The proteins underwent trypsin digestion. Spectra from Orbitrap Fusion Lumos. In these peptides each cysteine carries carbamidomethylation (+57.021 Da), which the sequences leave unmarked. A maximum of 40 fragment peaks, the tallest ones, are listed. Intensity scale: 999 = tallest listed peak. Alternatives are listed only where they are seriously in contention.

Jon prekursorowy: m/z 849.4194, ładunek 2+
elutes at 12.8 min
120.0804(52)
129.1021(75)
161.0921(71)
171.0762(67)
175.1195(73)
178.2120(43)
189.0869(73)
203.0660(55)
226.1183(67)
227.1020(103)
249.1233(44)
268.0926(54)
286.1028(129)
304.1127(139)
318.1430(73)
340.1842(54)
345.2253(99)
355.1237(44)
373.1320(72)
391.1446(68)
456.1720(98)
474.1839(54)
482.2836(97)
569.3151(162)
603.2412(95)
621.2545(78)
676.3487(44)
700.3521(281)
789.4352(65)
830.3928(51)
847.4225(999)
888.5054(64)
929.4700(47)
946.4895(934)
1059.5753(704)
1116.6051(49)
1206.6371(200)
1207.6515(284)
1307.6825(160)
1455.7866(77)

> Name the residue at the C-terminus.
R, that is, arginine.

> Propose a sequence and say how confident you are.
{"TSDSTFLVFMSHGIR": 0.99}

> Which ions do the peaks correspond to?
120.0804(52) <Imm-F>
129.1021(75) <?>
161.0921(71) <a2>
171.0762(67) <b2-H2O>
175.1195(73) <y1>
178.2120(43) <?>
189.0869(73) <b2>
203.0660(55) <internal SD>
226.1183(67) <?>
227.1020(103) <?>
249.1233(44) <internal TF>
268.0926(54) <?>
286.1028(129) <b3-H2O>
304.1127(139) <b3>
318.1430(73) <?>
340.1842(54) <?>
345.2253(99) <y3>
355.1237(44) <?>
373.1320(72) <b4-H2O>
391.1446(68) <b4>
456.1720(98) <?>
474.1839(54) <b5-H2O>
482.2836(97) <y4>
569.3151(162) <y5>
603.2412(95) <?>
621.2545(78) <b6-H2O>
676.3487(44) <?>
700.3521(281) <y6>
789.4352(65) <?>
830.3928(51) <y7-NH3>
847.4225(999) <y7>
888.5054(64) <?>
929.4700(47) <y8-NH3>
946.4895(934) <y8>
1059.5753(704) <y9>
1116.6051(49) <?>
1206.6371(200) <y10>
1207.6515(284) <?>
1307.6825(160) <y11>
1455.7866(77) <?>

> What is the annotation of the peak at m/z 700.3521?
m/z 700.3521 is assigned as y6, that is, the last 6 residues (MSHGIR), charge 1+.